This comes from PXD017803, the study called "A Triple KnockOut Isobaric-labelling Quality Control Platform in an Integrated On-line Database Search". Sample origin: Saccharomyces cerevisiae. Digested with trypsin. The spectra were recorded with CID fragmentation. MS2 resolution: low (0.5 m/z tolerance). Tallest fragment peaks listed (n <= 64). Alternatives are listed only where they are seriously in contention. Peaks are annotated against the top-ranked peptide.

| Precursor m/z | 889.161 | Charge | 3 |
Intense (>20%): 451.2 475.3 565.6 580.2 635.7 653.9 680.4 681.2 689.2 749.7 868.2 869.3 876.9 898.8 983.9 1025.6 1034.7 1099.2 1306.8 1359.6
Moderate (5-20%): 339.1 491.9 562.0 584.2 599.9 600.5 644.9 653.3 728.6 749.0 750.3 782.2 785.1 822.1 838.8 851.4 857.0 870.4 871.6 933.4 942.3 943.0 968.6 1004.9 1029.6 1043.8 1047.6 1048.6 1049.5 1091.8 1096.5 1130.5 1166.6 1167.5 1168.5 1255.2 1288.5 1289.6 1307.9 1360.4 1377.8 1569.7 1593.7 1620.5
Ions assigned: y1 = 451.2 | y2 = 580.2 | y4 = 782.2 | y5 = 869.3 | y6 = 968.6 | y7 = 1096.5 | y9 = 1306.8 | y9 2+ = 653.9 | y10 = 1377.8 | y10 2+ = 689.2 | y17 2+ = 1047.6 | b2 = 475.3 | b6 = 868.2 | b8 = 1130.5 | b10 = 1288.5 | b10 2+ = 644.9 | b11 = 1359.6 | b11 2+ = 680.4 | b12 2+ = 728.6 | b13 = 1569.7 | b15 2+ = 898.8 | b16 2+ = 942.3 | b18 2+ = 1043.8 | b10-H2O 2+ = 635.7 | b16-H2O 2+ = 933.4 | b17-H2O 2+ = 983.9 | b18-H2O 2+ = 1034.7 | b19-H2O 2+ = 1099.2 | b6-NH3 or y5-H2O = 851.4 | y5 M+1 = 870.4 | b10 M+1 = 1289.6 | y9 M+1 = 1307.9
Possible identities: {"(itraq8)-GLPPAQDFSAAPIQVSTTEK(itraq8)": 0.99}
Mods: an iTRAQ 8-plex tag on the N-terminus and an iTRAQ 8-plex tag on K20; Molecular formula: C105[13C]14H193N29[15N]2O37; Monoisotopic mass: 2664.4584 Da; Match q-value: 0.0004; From protein: DNA-directed RNA polymerase I subunit RPA14 (RPA14, P50106); Residues: 98-117; Taxon: Saccharomyces cerevisiae